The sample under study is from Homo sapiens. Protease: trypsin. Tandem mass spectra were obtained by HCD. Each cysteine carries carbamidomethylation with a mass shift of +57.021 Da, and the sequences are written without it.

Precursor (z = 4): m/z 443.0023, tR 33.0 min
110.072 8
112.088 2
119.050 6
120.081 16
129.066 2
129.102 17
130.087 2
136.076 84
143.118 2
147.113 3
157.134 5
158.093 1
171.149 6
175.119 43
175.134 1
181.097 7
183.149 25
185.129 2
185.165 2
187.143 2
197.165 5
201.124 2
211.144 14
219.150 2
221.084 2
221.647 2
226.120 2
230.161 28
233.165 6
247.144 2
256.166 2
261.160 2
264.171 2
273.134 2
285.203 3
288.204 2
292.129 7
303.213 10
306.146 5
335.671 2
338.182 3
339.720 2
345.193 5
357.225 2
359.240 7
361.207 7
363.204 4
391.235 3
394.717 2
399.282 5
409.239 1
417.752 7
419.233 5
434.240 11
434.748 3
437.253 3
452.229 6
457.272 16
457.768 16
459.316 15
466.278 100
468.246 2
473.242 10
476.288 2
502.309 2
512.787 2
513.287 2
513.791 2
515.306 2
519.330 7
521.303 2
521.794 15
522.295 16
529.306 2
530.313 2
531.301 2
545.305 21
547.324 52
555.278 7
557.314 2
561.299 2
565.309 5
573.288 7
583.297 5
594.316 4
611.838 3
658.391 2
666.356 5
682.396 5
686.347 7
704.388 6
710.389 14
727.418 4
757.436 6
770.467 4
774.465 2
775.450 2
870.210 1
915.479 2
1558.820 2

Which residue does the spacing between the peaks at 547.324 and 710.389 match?
Gap of 163.065 observed, consistent with residue mass 163.063 for tyrosine (Y).

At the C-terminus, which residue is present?
R, arginine.

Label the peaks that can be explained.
{"imm R-NH3": 112.09, "imm F": 120.08, "imm Y": 136.08, "internal AL-CO": 157.13, "y1-NH3": 158.09, "y1": 175.12, "internal PL-CO": 183.15, "internal AL": 185.13, "internal PL": 211.14, "y3-NH3++": 221.65, "internal QP": 226.12, "y3++": 230.16, "internal LF-CO": 233.17, "internal AAL": 256.17, "internal LF": 261.16, "a2": 264.17, "internal KR": 285.20, "internal YQ": 292.13, "internal YAA": 306.15, "b3-H2O": 345.19, "y5++": 361.21, "b3": 363.20, "y6-NH3++": 409.24, "y6++": 417.75, "internal YAAL": 419.23, "b4": 434.24, "y7-H2O++": 457.27, "y7-NH3++": 457.77, "y3": 459.32, "y7++": 466.28, "internal PLFD": 473.24, "a5": 519.33, "y8-H2O++": 521.30, "y8-NH3++": 521.79, "y8-NH3++ iso1": 522.30, "b5": 547.32, "y4-NH3": 557.31, "y9++": 611.84, "a6": 682.40, "y5-NH3": 704.39, "b6": 710.39, "internal PLFDKR": 757.44}

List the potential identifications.
KYAALYQPLFDKRR
Probability: 0.98